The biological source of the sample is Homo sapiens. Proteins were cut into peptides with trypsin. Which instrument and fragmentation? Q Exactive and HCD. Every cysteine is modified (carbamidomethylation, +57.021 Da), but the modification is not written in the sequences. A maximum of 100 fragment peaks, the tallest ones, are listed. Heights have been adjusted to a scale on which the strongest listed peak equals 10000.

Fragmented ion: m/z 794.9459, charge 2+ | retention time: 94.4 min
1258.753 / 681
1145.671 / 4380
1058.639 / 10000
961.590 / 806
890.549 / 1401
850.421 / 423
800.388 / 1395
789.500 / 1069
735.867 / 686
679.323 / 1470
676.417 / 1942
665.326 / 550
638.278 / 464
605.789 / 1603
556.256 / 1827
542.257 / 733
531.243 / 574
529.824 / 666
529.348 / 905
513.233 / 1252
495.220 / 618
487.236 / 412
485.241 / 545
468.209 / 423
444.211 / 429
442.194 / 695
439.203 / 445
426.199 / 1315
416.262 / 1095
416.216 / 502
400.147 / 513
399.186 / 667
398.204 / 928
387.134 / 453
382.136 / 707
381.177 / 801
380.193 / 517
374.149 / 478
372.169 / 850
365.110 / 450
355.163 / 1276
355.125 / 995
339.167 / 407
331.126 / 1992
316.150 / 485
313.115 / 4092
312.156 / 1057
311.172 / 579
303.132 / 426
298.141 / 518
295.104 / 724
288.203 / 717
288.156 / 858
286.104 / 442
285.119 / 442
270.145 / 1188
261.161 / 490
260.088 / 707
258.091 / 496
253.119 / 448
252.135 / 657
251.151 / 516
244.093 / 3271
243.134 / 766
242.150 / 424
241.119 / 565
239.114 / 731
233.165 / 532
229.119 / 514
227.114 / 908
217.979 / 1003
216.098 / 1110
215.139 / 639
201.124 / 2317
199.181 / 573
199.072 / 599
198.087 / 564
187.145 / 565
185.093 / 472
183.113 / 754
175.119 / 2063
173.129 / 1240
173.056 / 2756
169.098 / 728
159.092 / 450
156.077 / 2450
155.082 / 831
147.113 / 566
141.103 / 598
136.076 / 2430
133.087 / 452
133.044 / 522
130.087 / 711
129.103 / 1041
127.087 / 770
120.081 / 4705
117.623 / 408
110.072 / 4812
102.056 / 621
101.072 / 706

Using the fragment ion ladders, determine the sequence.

The 2+ precursor at m/z 794.9459 corresponds to a neutral mass of 1587.877 Da.

y series, C-terminal residue first, counted from water plus a proton (19.018):
y1 175.119: +156.101 = R
y2 288.203: +113.084 = L/I
y3 416.262: +128.059 = Q
y4 529.348: +113.086 = L/I
y5 676.417: +147.069 = F
y6 789.500: +113.083 = L/I
y7 890.549: +101.049 = T
y8 961.590: +71.041 = A
y9 1058.639: +97.049 = P
y10 1145.671: +87.032 = S
y11 1258.753: +113.082 = L/I
Mass difference, last y ion to MH+: 330.13 = unidentified residues

Reading from the N-terminal end, the b series starts at a proton (1.007):
b2 173.056: +172.049 = a gap (could be D + G, in either order)
b3 244.093: +71.037 = A
b4 331.126: +87.033 = S
b5 444.211: +113.085 = L/I
b6 531.243: +87.032 = S
b ion 800.388: +269.145 = unidentified residues

The steps fix [172.049]ASLSPATLFLQLR, where a mass stands for residues that they leave open. L is written for L/I.

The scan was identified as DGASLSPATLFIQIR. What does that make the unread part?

Gap 172.049 -> DG (172.048)
The whole peptide comes to 1587.862 Da, against 1587.877 measured.

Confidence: 0.90
Ion assignments: 175.119 (y1) | 288.203 (y2) | 416.262 (y3) | 529.348 (y4) | 676.417 (y5) | 789.500 (y6) | 890.549 (y7) | 961.590 (y8) | 1058.639 (y9) | 529.824 (y9(2+)) | 1145.671 (y10) | 1258.753 (y11) | 173.056 (b2) | 244.093 (b3) | 331.126 (b4) | 444.211 (b5) | 531.243 (b6) | 800.388 (b9) | 313.115 (b4-18) | 426.199 (b5-18) | 513.233 (b6-18) | 216.098 (a3) | 303.132 (a4) | 416.216 (a5) | 141.103 (int PA-28) | 169.098 (int PA) | 173.129 (int SL-28) | 183.113 (int SL-18) | 185.093 (int SP) | 187.145 (int TL-28) | 201.124 (int SL) | 215.139 (int TL) | 233.165 (int LF-28) | 242.150 (int IQ) | 252.135 (int PAT-18) | 261.161 (int LF) | 270.145 (int PAT) | 288.156 (int SLS) | 101.072 (immonium Q) | 120.081 (immonium F)